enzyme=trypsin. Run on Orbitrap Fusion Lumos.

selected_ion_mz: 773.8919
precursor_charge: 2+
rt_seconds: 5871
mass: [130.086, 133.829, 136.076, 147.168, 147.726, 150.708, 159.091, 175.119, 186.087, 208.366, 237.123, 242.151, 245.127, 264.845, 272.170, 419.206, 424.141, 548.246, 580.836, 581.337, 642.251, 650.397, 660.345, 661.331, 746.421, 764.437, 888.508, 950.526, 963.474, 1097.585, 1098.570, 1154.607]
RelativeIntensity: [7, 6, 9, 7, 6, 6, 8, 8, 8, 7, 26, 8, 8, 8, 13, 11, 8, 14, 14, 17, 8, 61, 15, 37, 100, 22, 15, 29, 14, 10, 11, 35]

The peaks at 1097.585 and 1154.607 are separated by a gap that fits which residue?
The observed gap, 57.022, agrees with the residue mass of glycine (G), 57.021.

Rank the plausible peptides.
TYQGFWNPPLAPR, probability 99%

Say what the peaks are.
136.076: Imm-Y
159.091: Imm-W
175.119: y1
237.123: a2
272.170: y2
650.397: y6
764.437: y7
950.526: y8
1097.585: y9
1154.607: y10

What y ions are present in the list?
y1, y2, y6, y7, y8, y9 and y10.